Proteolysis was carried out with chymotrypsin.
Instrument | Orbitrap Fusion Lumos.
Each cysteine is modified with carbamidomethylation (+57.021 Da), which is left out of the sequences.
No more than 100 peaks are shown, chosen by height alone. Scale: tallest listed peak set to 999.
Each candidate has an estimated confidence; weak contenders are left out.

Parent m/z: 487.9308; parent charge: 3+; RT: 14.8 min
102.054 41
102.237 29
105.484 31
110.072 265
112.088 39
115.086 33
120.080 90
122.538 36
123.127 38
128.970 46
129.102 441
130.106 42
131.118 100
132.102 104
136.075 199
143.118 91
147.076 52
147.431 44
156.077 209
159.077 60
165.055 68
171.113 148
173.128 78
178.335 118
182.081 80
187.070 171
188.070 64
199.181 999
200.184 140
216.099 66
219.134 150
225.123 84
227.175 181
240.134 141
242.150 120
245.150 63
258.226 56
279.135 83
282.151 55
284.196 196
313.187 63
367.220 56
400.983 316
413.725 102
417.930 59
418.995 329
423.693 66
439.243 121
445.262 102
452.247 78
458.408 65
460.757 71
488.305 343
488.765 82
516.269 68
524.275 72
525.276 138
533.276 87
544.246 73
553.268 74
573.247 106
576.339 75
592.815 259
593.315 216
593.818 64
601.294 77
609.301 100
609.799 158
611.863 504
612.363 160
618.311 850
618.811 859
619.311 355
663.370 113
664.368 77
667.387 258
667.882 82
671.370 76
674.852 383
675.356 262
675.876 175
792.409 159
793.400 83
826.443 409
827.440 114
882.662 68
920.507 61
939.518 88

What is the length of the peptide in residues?
It has 13 residues.

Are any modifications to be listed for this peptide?
None.

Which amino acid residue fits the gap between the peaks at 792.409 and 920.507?
The spacing of 128.098 matches lysine (K), whose residue mass is 128.095.

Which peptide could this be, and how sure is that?
LIGEEKETKSQSL [99%]

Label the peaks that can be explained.
132.102 = y1; 219.134 = y2; 663.370 = y6; 792.409 = y7; 920.507 = y8; 460.757 = y8^2+; 525.276 = y9^2+; 618.311 = y11^2+; 674.852 = y12^2+; 227.175 = b2; 284.196 = b3; 452.247 = y8-NH3^2+; 516.269 = y9-H2O^2+; 609.301 = y11-H2O^2+; 609.799 = y11-NH3^2+; 524.275 = b5-H2O; 199.181 = a2; 102.054 = imm E; 200.184 = a2 isotope; 618.811 = y11^2+ isotope; 619.311 = y11^2+ 2nd isotope; 664.368 = y6 isotope; 675.356 = y12^2+ isotope